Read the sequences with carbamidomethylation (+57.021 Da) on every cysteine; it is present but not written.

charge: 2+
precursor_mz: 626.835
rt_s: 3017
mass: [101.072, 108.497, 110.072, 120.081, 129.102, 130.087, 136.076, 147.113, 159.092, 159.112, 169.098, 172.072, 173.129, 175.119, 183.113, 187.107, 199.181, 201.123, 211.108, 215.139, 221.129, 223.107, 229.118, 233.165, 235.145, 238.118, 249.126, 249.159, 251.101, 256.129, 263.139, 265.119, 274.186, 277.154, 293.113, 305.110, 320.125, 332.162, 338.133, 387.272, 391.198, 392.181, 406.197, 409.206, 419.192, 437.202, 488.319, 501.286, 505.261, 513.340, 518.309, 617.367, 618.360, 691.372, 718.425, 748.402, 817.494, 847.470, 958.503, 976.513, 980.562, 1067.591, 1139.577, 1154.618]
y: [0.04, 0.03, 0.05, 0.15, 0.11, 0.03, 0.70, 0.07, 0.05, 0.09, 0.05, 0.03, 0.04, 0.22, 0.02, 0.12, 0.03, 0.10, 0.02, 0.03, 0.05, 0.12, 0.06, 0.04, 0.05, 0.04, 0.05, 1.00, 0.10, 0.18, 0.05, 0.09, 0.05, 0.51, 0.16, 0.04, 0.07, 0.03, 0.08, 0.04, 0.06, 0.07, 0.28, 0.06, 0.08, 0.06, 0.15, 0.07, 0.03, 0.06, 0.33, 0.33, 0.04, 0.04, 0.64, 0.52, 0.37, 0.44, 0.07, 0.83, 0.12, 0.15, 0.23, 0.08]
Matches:
1) IYEVMETIVR, probability 99%
Mods: none
Molecular formula: C56H93N13O17S
Monoisotopic mass: 1251.6533 Da
Bond coverage: 9 of 9
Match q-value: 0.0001
Species: Psylliodes chrysocephalus
Observed mass: 1251.655 Da
Stretches of unproven order: none
Peak identities: [(136.076, "immonium Y"), (175.119, "y1"), (201.123, "int. EV-CO"), (211.108, "int. EV-H2O"), (215.139, "int. TI"), (229.118, "int. EV"), (249.159, "a2"), (265.119, "int. YE-CO"), (274.186, "y2"), (277.154, "b2"), (293.113, "int. YE"), (387.272, "y3"), (392.181, "int. YEV"), (406.197, "b3"), (488.319, "y4"), (505.261, "b4"), (617.367, "y5"), (748.402, "y6"), (847.470, "y7"), (958.503, "y8-H2O"), (976.513, "y8"), (1139.577, "y9")]
Likely also present: VSSYVTVPFVR, 2+, precursor 627.35. Ions: b2 187.107, b4 437.202, y4 518.309, y6 718.425, y7 817.494, y8 980.562, y9 1067.591, y10 1154.618

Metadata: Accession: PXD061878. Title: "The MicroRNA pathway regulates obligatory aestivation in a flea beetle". organism=Psylliodes chrysocephalus. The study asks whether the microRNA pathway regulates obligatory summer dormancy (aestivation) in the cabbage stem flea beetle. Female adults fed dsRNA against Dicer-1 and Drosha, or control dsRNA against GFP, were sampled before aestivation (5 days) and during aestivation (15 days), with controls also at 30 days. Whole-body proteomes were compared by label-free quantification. Experimental condition: material: whole body, adult females (pool of 4). Proteins were proteolysed with trypsin. How were the spectra acquired? On Q Exactive, using HCD.